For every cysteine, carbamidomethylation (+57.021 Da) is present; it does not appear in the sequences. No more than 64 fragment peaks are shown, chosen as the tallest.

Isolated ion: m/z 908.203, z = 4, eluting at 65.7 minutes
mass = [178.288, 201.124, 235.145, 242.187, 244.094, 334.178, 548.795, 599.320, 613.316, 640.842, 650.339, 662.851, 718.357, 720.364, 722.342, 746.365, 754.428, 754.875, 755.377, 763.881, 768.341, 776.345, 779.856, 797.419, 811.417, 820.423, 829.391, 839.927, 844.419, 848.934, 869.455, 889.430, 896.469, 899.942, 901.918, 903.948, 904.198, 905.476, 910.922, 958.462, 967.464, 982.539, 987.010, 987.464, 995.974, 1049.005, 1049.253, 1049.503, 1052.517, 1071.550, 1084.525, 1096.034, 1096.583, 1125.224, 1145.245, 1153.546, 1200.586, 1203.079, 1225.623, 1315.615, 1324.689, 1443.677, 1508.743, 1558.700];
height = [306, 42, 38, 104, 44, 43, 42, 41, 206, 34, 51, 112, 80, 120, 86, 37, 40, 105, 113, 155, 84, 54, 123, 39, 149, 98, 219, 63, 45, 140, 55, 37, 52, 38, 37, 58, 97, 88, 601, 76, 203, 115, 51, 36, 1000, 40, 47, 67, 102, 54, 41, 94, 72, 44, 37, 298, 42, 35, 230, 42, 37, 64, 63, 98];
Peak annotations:
* 650.339 = y5
* 844.419 = y7 +GH
* 958.462 = y8 +N
* 1071.550 = y9 +I
* 1200.586 = y10 +E
* 1315.615 = y11 +D
* 1443.677 = y13 +GA
* 722.342 = y13^2+
* 1558.700 = y14 +D
* 779.856 = y14^2+
* 829.391 = y15^2+ +V
* 910.922 = y16^2+ +Y
* 967.464 = y17^2+ +I
* 995.974 = y18^2+ +G
* 1052.517 = y19^2+ +L
* 1096.034 = y20^2+ +S
* 1153.546 = y21^2+ +D
* 1203.079 = y22^2+ +V
* 201.124 = b2 +SL
* 754.428 = b7
* 869.455 = b8 +D
* 982.539 = b9 +L
* 1096.583 = b10 +N
* 548.795 = b10^2+
* 1225.623 = b11 +E
* 613.316 = b11^2+
* 1324.689 = b12 +V
* 662.851 = b12^2+
* 720.364 = b13^2+ +D
* 763.881 = b14^2+ +S
* 820.423 = b15^2+ +L
* 848.934 = b16^2+ +G
* 905.476 = b17^2+ +I
* 987.010 = b18^2+ +Y
* 242.187 = y2-H2O
* 901.918 = y16-H2O^2+
* 987.464 = y18-NH3^2+
* 1508.743 = b14-H2O
* 754.875 = b14-H2O^2+
* 811.417 = b15-H2O^2+
* 839.927 = b16-H2O^2+
* 896.469 = b17-H2O^2+
* 903.948 = parent-NH3^4+
* 244.094 = int. NE
* 334.178 = int. GIY
* 755.377 = b14-H2O^2+ 13C
* 904.198 = parent-NH3^4+ 13C
Plausible peptides:
  SLGIHVFDLNEVDSLGIYVDGADEINGHMQMIK (secure)
Mods: none | Theoretical neutral mass: 3628.7542 Da | Intensity explained: 85% | Backbone bonds with an ion: 21 of 32 | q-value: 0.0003 | Protein match: Ribose-5-phosphate isomerase A (rpiA, P0A7Z2) | Residues: 62-94 | Organism: Escherichia coli | Measured neutral mass: 3628.783 Da | Order not fixed by the main ion series: S1-L2, G3-F7, G21-A22, G27-H28, M29-K33

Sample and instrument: The biological material was derived from Escherichia coli. Sample details: fraction: peptide SEC fraction 5. The protein sample was treated with trypsin for digestion. Instrument: Orbitrap Fusion Lumos, HCD.